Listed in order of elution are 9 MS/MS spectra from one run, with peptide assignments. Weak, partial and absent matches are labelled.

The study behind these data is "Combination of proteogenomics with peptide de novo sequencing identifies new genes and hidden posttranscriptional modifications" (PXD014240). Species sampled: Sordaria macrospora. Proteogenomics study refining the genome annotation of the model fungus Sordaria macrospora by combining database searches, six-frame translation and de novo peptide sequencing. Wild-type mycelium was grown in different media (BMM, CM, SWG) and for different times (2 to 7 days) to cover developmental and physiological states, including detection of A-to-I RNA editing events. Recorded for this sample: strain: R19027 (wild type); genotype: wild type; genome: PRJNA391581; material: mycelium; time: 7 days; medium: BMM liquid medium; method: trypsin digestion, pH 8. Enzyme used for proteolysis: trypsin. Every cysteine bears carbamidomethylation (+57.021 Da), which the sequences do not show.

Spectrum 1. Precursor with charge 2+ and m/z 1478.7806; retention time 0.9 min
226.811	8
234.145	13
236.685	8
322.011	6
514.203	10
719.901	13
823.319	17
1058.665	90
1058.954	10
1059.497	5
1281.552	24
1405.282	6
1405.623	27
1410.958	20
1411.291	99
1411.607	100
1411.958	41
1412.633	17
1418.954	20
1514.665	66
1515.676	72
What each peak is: nothing assigned
Suggested sequence: no peptide assigned

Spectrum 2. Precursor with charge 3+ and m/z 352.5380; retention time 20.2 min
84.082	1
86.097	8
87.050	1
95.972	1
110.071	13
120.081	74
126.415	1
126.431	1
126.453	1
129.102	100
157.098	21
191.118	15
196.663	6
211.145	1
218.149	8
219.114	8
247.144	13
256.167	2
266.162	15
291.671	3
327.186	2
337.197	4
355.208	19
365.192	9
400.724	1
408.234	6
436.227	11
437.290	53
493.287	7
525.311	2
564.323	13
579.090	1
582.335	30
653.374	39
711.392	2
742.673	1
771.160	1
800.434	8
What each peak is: nothing assigned
Suggested sequence: no peptide assigned

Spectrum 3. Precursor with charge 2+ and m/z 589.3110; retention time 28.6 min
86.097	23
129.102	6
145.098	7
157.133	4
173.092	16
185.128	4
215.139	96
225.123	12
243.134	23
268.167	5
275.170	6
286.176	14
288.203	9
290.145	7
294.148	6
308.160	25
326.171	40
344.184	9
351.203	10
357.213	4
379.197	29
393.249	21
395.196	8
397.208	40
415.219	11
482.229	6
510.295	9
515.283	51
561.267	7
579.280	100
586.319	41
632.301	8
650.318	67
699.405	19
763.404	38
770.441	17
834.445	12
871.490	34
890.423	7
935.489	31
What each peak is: nothing assigned
Suggested sequence: none found

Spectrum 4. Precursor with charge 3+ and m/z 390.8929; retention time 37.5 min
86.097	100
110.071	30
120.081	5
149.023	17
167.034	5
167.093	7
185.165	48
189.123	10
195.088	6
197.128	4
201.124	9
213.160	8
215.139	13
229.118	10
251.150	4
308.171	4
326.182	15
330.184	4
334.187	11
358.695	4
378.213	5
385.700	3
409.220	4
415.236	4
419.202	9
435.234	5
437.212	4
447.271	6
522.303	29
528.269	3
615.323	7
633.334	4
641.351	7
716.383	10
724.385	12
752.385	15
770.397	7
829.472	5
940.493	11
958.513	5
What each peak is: nothing assigned
Suggested sequence: unknown

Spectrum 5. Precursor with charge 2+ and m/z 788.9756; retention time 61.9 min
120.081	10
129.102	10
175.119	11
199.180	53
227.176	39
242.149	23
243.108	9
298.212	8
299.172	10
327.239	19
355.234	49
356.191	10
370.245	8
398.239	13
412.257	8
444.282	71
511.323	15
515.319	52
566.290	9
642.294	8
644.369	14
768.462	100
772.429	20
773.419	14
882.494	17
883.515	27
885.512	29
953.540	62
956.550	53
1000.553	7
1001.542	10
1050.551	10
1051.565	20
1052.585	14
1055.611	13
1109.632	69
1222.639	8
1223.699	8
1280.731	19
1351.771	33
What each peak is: nothing assigned
Suggested sequence: not identified

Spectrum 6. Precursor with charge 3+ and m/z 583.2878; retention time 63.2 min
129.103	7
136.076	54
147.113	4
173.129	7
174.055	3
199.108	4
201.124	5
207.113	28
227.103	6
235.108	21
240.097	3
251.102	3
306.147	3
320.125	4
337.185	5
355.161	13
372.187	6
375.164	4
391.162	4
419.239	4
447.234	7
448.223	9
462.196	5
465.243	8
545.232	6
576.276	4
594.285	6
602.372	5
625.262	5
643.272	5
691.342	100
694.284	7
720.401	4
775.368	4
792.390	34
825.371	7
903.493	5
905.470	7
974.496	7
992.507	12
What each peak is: nothing assigned
Suggested sequence: unknown

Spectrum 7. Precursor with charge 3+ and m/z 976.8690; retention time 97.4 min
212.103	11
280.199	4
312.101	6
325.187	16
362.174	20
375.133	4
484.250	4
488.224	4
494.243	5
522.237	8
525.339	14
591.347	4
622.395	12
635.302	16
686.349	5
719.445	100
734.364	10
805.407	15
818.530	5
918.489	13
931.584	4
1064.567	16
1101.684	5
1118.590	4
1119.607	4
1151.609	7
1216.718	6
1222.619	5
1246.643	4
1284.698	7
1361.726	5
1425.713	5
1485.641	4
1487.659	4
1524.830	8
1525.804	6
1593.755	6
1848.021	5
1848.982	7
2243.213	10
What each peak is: nothing assigned
Suggested sequence: not identified

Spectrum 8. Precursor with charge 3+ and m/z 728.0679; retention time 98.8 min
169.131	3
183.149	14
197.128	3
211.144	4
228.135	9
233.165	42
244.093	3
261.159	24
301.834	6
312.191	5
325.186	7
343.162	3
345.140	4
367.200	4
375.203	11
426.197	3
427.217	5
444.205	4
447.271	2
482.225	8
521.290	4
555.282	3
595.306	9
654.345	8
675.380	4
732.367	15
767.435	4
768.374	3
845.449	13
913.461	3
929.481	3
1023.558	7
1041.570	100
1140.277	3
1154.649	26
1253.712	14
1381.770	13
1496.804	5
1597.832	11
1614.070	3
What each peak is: nothing assigned
Suggested sequence: unidentified

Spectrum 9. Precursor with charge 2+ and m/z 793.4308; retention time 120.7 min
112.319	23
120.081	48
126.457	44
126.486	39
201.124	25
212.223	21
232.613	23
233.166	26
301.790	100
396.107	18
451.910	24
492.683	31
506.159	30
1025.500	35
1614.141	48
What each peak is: nothing assigned
Suggested sequence: no reliable match